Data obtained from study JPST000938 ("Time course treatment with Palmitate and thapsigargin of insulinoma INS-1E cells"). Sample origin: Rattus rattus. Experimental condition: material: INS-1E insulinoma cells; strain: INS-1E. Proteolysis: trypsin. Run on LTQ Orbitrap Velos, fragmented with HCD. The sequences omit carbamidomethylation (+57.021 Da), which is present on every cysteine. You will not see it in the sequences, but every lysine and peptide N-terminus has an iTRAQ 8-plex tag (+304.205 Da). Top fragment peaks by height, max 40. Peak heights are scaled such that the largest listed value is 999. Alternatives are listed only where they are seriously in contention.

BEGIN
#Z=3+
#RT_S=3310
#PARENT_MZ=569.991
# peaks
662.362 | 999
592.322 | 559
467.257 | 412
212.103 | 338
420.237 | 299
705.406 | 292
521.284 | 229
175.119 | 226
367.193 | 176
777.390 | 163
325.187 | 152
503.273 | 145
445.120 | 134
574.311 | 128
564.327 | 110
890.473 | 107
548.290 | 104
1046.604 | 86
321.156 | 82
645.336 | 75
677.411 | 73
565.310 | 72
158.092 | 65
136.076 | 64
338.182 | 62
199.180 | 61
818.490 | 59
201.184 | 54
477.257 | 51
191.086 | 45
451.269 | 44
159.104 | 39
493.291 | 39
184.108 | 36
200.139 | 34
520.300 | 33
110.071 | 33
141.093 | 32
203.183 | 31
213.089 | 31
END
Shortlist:
- DTALLLDPNIYR, very high, 99%
Modifications: only the fixed ones
Molecular formula: C70[13C]7H126N19[15N]O23
Calculated monoisotopic mass: 1706.9510 Da
Matched intensity: 78%
Bond coverage: 11 of 11
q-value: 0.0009
Protein: AE binding protein 2 (Aebp2, A0A8I6A054)
Residues: 475-486
Observed mass: 1706.951 Da
Order not fixed by the main ion series: none
Peak labels: 175.119 = y(1), 338.182 = y(2), 451.269 = y(3), 565.310 = y(4), 662.362 = y(5), 777.390 = y(6), 890.473 = y(7), 420.237 = b(1), 521.284 = b(2), 592.322 = b(3), 705.406 = b(4), 818.490 = b(5), 1046.604 = b(7), 158.092 = y(1)-NH3, 321.156 = y(2)-NH3, 548.290 = y(4)-NH3, 645.336 = y(5)-NH3, 503.273 = b(2)-H2O, 574.311 = b(3)-H2O, 493.291 = a(2), 677.411 = a(4), 184.108 = internal PN-CO, 212.103 = internal PN, 213.089 = internal DP, 325.187 = internal PNI, 136.076 = Y immonium